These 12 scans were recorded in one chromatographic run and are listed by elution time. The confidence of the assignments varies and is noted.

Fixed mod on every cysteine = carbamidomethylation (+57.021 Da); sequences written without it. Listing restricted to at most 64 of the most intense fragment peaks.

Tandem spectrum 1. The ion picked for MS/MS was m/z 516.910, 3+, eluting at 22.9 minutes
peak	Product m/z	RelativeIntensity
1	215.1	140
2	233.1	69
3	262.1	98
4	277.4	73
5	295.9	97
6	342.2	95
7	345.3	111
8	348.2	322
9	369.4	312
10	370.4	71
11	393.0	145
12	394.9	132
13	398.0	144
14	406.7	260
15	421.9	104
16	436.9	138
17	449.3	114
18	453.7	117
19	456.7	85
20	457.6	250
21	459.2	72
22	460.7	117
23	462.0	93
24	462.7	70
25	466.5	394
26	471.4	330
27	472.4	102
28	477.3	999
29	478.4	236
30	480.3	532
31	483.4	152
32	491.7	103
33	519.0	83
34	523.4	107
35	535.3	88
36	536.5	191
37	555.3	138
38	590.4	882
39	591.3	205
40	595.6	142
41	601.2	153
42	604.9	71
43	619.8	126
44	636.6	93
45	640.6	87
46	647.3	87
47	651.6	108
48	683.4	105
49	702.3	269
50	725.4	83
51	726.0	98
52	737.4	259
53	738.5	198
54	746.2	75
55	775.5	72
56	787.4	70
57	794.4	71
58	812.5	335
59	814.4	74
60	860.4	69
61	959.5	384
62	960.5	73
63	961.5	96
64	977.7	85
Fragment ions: 477.3: y4, 590.4: y5, 480.3: b8 2+, 959.5: b8, 812.5: b7, 471.4: b8-H2O 2+, 348.2: y3, 369.4: y6 2+, 406.7: b7 2+, 737.4: y6, 478.4: y4 isotope, 591.3: y5 isotope, 601.2: b10 2+, 683.4: b6, 295.9: y5 2+, 342.2: b3 or b6 2+, 725.4: y12 2+, 960.5: b8 isotope, 459.2: y4-H2O, 794.4: b7-H2O
Top candidate: VNKDD[-18.0106]EEFIESNK - 30%; or VNKD[-18.0106]DEEFIESNK - 30%; or VNKDDE[-18.0106]EFIESNK - 20%; or VNKDDEE[-18.0106]FIESNK - 10%
Taxon: Homo sapiens

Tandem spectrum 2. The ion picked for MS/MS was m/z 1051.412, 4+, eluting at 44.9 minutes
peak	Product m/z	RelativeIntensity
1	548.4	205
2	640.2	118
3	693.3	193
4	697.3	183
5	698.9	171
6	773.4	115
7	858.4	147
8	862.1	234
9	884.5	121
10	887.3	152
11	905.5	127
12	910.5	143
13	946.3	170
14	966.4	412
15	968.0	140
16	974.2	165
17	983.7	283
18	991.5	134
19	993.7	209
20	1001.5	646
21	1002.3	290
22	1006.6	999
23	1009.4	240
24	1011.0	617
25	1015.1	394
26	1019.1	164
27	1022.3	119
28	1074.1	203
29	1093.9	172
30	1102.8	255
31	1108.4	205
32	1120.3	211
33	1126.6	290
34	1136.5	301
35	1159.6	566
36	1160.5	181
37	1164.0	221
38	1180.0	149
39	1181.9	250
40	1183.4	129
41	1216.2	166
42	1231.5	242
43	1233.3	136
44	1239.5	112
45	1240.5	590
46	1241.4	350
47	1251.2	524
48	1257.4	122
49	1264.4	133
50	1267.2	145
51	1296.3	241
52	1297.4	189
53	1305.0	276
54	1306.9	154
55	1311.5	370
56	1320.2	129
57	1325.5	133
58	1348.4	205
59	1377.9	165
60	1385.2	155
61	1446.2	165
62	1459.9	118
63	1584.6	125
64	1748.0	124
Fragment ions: no assignments
Top candidate: unassigned

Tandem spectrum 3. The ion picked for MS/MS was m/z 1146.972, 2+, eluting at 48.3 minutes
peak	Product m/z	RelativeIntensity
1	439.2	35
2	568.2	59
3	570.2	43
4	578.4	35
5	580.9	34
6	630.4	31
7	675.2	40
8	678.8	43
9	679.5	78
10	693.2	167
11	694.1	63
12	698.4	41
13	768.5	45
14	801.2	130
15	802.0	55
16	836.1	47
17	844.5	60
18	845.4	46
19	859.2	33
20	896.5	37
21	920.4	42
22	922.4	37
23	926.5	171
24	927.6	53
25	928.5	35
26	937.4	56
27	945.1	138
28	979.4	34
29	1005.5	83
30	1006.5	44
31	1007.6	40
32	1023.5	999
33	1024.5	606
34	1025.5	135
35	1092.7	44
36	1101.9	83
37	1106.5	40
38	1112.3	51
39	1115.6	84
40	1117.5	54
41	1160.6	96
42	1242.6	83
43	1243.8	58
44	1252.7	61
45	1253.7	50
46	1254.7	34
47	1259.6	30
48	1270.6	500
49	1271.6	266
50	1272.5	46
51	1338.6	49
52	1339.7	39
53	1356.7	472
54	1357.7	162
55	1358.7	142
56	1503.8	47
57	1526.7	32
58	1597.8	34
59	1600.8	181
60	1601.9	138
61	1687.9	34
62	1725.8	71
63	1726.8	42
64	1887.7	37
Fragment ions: 1023.5: y9, 1024.5: y9 isotope, 1270.6: b11, 1356.7: y12, 1271.6: b11 isotope, 1600.8: y14, 926.5: y8, 693.2: b6, 1357.7: y12 isotope, 945.1: y17 2+, 1601.9: y14 isotope, 801.2: y14 2+, 1160.6: y10, 1115.6: b10-H2O, 1005.5: y9-H2O, 1242.6: y11-NH3 or a11, 1725.8: b16, 694.1: b6 isotope, 844.5: y15 2+, 568.2: y4, 937.4: b8, 927.6: y8 isotope, 1338.6: y12-H2O, 1503.8: y13, 768.5: y6, 678.8: y12 2+, 1726.8: b16 isotope, 920.4: b8-NH3, 675.2: b6-H2O, 578.4: a5, 580.9: y10 2+, 1687.9: y15, 630.4: y11 2+, 1259.6: y11
Top candidate: [+27.9949]-SCESNSPFPVHPGTAECCTK - 85%; or S[+27.9949]CESNSPFPVHPGTAECCTK - 5%
Theoretical neutral mass: 2291.9246 Da
Taxon: Homo sapiens
Residues whose order the peaks leave open: S1-E3, S4-N5, G13-T14, A15-E16, C17-K20

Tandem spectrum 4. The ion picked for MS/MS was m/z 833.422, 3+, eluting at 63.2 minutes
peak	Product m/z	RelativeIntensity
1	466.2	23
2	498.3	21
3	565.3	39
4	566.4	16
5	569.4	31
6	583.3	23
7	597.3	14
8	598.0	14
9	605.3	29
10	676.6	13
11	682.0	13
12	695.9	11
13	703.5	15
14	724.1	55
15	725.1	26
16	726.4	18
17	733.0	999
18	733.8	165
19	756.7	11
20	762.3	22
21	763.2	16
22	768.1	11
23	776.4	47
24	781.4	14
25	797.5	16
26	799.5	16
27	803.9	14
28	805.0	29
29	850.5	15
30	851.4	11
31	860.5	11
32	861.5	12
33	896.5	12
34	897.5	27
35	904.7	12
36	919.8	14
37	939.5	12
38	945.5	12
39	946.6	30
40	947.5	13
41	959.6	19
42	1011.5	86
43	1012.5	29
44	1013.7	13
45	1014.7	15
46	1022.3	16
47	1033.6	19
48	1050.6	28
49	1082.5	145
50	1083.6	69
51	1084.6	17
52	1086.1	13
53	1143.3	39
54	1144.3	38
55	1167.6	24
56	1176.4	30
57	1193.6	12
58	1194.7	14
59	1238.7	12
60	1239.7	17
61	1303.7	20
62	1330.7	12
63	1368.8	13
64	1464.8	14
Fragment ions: no assignments
Top candidate: none found

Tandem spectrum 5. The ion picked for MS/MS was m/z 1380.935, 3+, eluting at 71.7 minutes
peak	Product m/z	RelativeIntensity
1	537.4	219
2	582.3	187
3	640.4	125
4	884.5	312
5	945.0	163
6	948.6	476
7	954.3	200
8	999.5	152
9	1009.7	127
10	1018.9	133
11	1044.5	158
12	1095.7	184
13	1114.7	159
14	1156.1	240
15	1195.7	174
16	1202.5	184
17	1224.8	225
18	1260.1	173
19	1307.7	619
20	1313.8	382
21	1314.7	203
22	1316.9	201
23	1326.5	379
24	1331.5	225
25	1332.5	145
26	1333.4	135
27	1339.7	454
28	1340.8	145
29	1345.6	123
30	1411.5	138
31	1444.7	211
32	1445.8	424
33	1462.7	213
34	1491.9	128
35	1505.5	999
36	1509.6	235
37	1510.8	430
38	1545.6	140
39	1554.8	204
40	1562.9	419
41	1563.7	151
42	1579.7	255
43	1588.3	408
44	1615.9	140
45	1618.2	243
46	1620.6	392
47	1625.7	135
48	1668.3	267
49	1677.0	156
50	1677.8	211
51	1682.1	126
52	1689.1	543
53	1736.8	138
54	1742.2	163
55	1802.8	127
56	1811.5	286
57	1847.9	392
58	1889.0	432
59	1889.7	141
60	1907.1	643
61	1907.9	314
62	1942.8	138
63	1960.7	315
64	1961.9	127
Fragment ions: 1505.5: y28 2+, 1907.1: y18, 948.6: y9, 1339.7: y25 2+, 1510.8: b26 2+, 1445.8: b12-NH3, 1562.9: y29 2+, 1620.6: y30 2+, 1847.9: b16-NH3, 1907.9: y18 isotope, 884.5: b7-NH3, 1509.6: y14, 537.4: y4, 1462.7: b12, 1444.7: b12-H2O, 954.3: y18 2+, 1195.7: y22 2+, 945.0: y18-H2O 2+, 1742.2: y32 2+, 1114.7: b9-NH3, 1044.5: b18-H2O 2+, 1677.0: y31 2+, 999.5: b8-NH3, 1736.8: b32-H2O 2+, 640.4: b5-NH3
Top candidate: QLYDHMIDDSMICAGNLQKPGQDTCQGDSGGPLTCEK as its M+1 isotope - 60%; or QLYDHMIDDSMICAGN[+0.9840]LQKPGQDTCQGDSGGPLTCEK - 10%; or QLYDHMIDDSMICAGNLQKPGQDTCQ[+0.9840]GDSGGPLTCEK - 5%; or QLYDHMIDDSMICAGNLQKPGQ[+0.9840]DTCQGDSGGPLTCEK - 5%
Taxon: Homo sapiens

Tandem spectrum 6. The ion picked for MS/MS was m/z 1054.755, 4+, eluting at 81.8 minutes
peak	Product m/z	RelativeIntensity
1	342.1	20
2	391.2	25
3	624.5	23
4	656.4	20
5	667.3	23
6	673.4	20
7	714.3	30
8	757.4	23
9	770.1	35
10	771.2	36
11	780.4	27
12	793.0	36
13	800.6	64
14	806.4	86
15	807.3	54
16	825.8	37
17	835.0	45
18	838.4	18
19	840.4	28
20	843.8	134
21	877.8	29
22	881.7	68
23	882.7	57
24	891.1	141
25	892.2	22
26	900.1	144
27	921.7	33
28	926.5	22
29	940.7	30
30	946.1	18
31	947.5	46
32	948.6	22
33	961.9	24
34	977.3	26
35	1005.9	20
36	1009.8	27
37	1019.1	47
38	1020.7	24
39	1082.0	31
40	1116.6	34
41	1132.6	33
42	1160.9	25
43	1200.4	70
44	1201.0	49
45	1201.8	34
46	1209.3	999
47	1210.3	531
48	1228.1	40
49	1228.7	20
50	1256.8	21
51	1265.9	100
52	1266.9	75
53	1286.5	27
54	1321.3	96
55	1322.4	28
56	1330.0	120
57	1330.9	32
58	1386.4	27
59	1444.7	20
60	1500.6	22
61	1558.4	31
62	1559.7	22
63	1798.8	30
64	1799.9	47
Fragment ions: 1209.3: y22 2+, 900.1: b17 2+, 891.1: b17-H2O 2+, 843.8: b16 2+, 1330.0: y24 2+, 1265.9: y23 2+, 1321.3: y24-H2O 2+, 1228.1: b24 2+, 1132.6: y20 2+, 1082.0: y19 2+, 1798.8: b17, 780.4: b7, 757.4: y6-NH3, 1559.7: y13-H2O, 1444.7: b14
Top candidate: TPFVTHPGYDTGNGIQLPGTSGQQ[+0.9840]PSVGQQMIFEEHGFR - 30%; or TPFVTHPGYDTGNGIQLPGTSGQ[+0.9840]QPSVGQQMIFEEHGFR - 15%; or TPFVTHPGYDTGNGIQLPGTSGQQPSVGQQMIFEEHGFR as its M+1 isotope - 15%; or TPFVTHPGYDTGNGIQLPGTSGQQPSVGQQ[+0.9840]MIFEEHGFR - 10%

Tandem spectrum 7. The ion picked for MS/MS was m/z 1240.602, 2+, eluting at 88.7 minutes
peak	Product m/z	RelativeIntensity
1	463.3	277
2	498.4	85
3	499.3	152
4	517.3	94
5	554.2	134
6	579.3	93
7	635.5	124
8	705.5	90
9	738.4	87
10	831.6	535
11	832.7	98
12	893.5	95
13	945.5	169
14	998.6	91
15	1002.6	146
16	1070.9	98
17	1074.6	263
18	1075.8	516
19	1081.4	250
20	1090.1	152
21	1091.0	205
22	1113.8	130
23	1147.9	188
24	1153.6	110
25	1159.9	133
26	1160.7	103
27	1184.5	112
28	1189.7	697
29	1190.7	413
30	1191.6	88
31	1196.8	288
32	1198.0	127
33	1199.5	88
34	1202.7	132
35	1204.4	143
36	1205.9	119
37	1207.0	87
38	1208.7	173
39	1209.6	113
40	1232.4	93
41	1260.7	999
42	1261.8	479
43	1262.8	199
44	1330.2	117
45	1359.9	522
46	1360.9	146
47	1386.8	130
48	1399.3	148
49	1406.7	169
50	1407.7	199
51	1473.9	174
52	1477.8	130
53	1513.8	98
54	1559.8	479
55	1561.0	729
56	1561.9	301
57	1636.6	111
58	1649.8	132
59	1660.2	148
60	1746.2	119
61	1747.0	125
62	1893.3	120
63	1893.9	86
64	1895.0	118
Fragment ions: 1260.7: y12, 1189.7: y11, 831.6: y8, 1359.9: y13, 1261.8: y12 isotope, 1559.8: y15, 1190.7: y11 isotope, 1074.6: y10, 945.5: y9, 1406.7: b15, 1090.1: y22 2+, 499.3: y5-NH3, 1360.9: y13 isotope, 1202.7: b13-H2O, 1649.8: b17, 1895.0: b19 isotope, 832.7: y8 isotope, 893.5: a10, 1893.9: b19, 498.4: y5-H2O
Top candidate: VSN[+0.9840]GAGTM[+15.9949]SVSLVADENPFAQGALK - 90%
Theoretical neutral mass: 2479.1901 Da
Taxon: Homo sapiens
Residues whose order the peaks leave open: V1-N3, G4-V10, S11-L12, P18-F19, A20-K25

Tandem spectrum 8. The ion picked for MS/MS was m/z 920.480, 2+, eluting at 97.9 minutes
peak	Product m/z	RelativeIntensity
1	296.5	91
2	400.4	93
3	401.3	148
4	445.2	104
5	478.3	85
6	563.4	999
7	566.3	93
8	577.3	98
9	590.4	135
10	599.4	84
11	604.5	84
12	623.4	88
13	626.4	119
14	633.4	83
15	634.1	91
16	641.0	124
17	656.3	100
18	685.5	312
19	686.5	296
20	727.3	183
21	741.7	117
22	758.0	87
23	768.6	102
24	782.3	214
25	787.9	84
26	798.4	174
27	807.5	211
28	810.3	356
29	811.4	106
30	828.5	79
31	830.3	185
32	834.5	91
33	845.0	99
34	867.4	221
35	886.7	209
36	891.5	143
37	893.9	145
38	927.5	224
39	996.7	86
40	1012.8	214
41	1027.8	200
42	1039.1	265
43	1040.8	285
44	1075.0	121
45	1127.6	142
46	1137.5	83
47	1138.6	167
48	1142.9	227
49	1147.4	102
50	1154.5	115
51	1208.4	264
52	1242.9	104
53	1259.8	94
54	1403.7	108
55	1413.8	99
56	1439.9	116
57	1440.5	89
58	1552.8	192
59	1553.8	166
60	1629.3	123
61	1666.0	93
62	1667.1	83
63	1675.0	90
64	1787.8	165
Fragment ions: 810.3: b7-H2O, 685.5: y6, 927.5: b8, 1012.8: y9, 1552.8: b14, 727.3: b6, 1138.6: b10-NH3, 1553.8: b14 isotope, 401.3: y3, 1127.6: a10, 1439.9: b13, 1242.9: y11, 1666.0: b15, 1667.1: b15 isotope, 828.5: b7
Top candidate: [+27.9949]-SPEQQETVLDGNLIIR - 85%
Theoretical neutral mass: 1838.9374 Da
Taxon: Homo sapiens
Residues whose order the peaks leave open: S1-Q5, L9-D10, G11-L13

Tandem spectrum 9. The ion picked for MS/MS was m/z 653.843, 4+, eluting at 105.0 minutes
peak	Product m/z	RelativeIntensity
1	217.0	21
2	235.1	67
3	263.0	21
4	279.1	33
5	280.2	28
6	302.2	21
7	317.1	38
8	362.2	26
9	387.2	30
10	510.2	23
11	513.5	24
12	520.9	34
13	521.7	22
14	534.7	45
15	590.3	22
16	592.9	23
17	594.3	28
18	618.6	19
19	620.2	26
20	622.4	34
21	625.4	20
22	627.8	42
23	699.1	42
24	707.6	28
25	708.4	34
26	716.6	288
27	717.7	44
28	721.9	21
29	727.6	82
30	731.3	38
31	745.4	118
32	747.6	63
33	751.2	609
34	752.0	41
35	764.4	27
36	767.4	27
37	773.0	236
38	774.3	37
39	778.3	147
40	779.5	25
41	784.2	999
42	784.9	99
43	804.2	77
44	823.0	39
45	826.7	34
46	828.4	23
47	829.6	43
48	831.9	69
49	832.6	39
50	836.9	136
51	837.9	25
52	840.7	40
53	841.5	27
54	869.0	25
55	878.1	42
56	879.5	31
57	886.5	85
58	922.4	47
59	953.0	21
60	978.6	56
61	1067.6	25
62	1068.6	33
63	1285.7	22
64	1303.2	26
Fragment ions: 784.2: y21 3+, 751.2: y20 3+, 716.6: y12 2+, 773.0: y13 2+, 778.3: y21-H2O 3+, 745.4: y20-H2O 3+ or y20-NH3 3+, 886.5: y15 2+, 727.6: y19 3+, 235.1: a2, 978.6: y17 2+, 829.6: y14 2+, 1068.6: b10, 362.2: b3, 263.0: b2
Top candidate: N[+0.9840]FVASHIANILNSEELDIQDLKK - 95%
Theoretical neutral mass: 2611.3493 Da
Taxon: Homo sapiens
Residues whose order the peaks leave open: N1-F2, S5-H6, I7-A8, N12-K23

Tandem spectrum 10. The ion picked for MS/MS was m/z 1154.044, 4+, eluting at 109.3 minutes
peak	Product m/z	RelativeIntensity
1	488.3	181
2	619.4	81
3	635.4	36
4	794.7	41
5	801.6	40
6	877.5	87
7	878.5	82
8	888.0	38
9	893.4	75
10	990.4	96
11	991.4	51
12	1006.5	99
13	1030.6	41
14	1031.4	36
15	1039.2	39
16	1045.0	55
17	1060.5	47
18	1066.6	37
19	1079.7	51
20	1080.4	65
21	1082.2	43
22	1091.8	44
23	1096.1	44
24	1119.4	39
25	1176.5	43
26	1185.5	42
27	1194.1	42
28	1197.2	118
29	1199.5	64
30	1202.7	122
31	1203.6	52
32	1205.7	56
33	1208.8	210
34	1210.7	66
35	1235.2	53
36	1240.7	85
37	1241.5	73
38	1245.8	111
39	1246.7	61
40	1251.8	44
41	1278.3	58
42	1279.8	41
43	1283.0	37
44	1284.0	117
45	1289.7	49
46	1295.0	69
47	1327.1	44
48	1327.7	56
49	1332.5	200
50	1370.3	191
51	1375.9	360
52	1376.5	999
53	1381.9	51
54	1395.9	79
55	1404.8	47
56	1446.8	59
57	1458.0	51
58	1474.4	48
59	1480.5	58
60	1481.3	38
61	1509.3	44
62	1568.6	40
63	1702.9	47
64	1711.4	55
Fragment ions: 1376.5: y11-NH3, 1375.9: b36 3+, 488.3: y4, 1284.0: b34 3+, 1006.5: y8, 1240.7: b33 3+, 893.4: y7, 1327.7: b12-NH3, 1509.3: b27 2+, 635.4: y5
Top candidate: LEPGKEYLIMGLDGATYDLEGHPQYLLDSNSWIEEM[+15.9949]PSER as its M+1 isotope - 80%

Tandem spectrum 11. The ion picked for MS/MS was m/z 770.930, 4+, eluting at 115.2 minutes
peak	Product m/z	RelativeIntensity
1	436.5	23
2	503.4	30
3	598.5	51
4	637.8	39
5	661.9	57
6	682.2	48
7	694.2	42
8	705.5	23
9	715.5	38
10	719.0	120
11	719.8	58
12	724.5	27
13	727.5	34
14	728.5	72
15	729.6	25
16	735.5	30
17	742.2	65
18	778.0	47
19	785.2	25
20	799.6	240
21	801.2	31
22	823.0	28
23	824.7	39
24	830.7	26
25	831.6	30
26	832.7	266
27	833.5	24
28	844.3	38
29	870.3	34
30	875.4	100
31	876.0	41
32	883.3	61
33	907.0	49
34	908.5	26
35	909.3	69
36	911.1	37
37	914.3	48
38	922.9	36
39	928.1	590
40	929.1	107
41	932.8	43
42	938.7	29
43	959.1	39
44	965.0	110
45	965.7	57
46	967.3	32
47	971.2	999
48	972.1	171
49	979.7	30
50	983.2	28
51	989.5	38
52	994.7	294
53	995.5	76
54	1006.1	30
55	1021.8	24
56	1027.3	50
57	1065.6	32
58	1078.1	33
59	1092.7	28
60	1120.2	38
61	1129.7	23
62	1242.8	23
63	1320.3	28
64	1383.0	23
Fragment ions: no assignments
Top candidate: no reliable match

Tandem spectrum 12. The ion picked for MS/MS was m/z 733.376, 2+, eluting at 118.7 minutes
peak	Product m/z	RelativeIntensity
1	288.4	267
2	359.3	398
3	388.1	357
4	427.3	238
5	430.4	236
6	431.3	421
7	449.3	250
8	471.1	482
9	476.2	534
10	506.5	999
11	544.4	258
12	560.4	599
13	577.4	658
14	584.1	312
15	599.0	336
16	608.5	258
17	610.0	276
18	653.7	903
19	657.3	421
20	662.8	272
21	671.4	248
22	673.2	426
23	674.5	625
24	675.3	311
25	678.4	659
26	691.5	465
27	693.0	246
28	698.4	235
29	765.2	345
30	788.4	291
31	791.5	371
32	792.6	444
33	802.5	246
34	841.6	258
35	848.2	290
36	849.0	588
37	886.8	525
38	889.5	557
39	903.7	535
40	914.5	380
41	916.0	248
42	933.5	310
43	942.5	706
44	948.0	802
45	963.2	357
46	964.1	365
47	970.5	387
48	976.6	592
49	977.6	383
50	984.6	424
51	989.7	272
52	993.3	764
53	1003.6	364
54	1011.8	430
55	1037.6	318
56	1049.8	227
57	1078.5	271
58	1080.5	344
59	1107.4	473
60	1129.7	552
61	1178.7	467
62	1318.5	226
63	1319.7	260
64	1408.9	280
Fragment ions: 506.5: y4, 678.4: y6, 577.4: y5, 889.5: b9, 1178.7: b12, 359.3: y3, 977.6: y8, 791.5: y7, 388.1: b5, 788.4: b8, 610.0: y11-H2O 2+, 662.8: y12 2+, 1078.5: y9, 288.4: y2
Top candidate: [+27.9949]-GGSASTWLTAFALR - 85%
Theoretical neutral mass: 1464.7361 Da
Taxon: Homo sapiens
Residues whose order the peaks leave open: G1-G2, S3-S5, L13-R14

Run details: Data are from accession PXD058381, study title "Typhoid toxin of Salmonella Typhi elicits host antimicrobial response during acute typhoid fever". Sample from Homo sapiens. Experimental condition: material: blood plasma, immunodepleted of 14 abundant proteins. Proteins were proteolysed with trypsin. MS instrument: LTQ Orbitrap Elite | fragmentation: CID. Expect fragment mass errors of up to 0.5 m/z.